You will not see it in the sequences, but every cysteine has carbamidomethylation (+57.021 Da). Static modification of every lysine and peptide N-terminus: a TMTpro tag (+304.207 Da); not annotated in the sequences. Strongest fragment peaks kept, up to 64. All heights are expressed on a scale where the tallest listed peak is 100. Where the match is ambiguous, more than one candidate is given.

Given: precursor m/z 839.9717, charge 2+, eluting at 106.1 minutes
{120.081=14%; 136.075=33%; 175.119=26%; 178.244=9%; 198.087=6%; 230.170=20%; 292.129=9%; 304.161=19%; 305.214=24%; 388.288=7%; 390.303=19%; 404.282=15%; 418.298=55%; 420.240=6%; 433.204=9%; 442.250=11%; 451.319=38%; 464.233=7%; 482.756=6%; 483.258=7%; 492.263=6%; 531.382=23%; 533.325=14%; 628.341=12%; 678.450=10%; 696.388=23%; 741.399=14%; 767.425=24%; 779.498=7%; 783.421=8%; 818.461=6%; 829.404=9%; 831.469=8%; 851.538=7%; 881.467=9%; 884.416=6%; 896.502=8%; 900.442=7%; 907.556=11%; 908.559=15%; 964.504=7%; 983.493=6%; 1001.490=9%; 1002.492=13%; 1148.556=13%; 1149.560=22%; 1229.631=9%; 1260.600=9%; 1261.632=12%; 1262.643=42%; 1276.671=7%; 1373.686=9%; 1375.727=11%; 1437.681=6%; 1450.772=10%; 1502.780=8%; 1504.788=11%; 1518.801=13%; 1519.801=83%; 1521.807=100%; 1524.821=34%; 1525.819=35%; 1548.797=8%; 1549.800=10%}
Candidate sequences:
1) LLFTAGPLEEER [99%]
Protein match: Biliverdin reductase A (BLVRA, P53004)
Position in protein: 150-161
Neutral mass: 1677.929 Da
Cleavage: one end was not made by the enzyme
Explained peaks:
175.12: y1
304.16: y2
433.20: y3
829.40: y7
900.44: y8
1001.49: y9
1148.56: y10
1261.63: y11
418.30: b1
531.38: b2
678.45: b3
779.50: b4
907.56: b6
390.30: a1
120.08: immonium F
305.21: tag ion

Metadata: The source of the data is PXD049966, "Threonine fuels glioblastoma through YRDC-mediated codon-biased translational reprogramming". Derived from Homo sapiens. Cell pellets lysed in NP-40 buffer with protease and phosphatase inhibitors; 50 µg protein trypsin-digested, TMTpro labelled, fractionated, and analysed on an Orbitrap Fusion Lumos with MS2 acquisition. Sample details: strain: GSC456; material: glioblastoma stem cells; health: glioblastoma; fraction: 04. Digestion enzyme: trypsin. The peptide ions were fragmented by HCD; the mass spectrometer was Orbitrap Fusion Lumos.